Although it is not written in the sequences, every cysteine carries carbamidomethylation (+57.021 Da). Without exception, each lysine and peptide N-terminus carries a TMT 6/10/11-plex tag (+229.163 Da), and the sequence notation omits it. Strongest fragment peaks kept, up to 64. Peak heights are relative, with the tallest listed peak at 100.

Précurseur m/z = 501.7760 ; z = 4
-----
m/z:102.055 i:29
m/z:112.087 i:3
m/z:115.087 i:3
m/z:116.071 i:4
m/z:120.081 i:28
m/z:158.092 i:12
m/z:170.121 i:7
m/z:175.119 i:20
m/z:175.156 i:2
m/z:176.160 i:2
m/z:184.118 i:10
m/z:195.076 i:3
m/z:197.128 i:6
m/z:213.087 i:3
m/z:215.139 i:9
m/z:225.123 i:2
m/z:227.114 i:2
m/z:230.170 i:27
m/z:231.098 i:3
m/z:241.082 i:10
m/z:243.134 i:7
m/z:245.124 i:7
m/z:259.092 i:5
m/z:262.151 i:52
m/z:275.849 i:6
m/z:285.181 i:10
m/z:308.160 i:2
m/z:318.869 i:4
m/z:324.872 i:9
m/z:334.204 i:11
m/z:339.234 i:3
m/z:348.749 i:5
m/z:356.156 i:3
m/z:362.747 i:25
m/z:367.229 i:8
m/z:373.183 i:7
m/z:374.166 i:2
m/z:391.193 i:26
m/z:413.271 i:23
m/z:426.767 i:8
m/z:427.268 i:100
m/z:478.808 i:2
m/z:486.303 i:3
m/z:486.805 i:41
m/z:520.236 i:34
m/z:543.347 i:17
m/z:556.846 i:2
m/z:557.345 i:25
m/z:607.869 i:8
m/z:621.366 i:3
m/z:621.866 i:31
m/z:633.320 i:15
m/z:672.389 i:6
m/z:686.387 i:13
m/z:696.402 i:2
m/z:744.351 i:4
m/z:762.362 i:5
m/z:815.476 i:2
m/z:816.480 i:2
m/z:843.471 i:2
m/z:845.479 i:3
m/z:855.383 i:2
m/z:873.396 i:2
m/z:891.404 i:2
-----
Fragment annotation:
175.119,y1+ +R
262.151,y2+ +S
391.193,y3+ +E
520.236,y4+ +E
633.320,y5+ +L
762.362,y6+ +E
891.404,y7+ +E
367.229,b1+ +H
184.118,b1++
362.747,b2++ +K
427.268,b3++ +E
285.181,b3+++
334.204,b4+++ +F
557.345,b5++ +L
621.866,b6++ +E
686.387,b7++ +E
158.092,y1-NH3+
245.124,y2-NH3+
373.183,y3-H2O+
374.166,y3-NH3+
308.160,y5-H2O++
744.351,y6-H2O+
873.396,y7-H2O+
339.234,a1+
215.139,internal LE-CO
225.123,internal LE-H2O
231.098,internal EE-CO
241.082,internal EE-H2O
243.134,internal LE
259.092,internal EE
102.055,immonium E
112.087,immonium R-NH3
120.081,immonium F
230.170,whole tag
Candidates: {"HKEFLEELEESR": "99%"}
Modifications: only the fixed ones; Precursor error: +1.0 ppm; Share of listed intensity explained: 75%; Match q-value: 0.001; Protein match: Spectrin beta chain, erythrocytic (Sptb, P15508); Location: 777-788; Protein's organism: Mus musculus; Measured neutral mass: 2003.075 Da; Residues the ladder does not order: none

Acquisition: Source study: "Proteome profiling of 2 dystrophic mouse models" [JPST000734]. The sample is from Mus musculus. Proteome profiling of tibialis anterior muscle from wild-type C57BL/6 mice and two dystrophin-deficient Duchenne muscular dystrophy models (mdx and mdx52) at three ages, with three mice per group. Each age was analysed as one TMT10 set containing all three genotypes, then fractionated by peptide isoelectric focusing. Sample conditions: strain: C57BL/6 background; material: tibialis anterior muscle; health: mixed: healthy and Duchenne muscular dystrophy models; multiplexed genotypes: wild type, mdx, mdx52 (3 mice each); fraction: IEF fraction 64. The proteins were cleaved with trypsin. MS2 spectra: HCD, acquired on Q Exactive.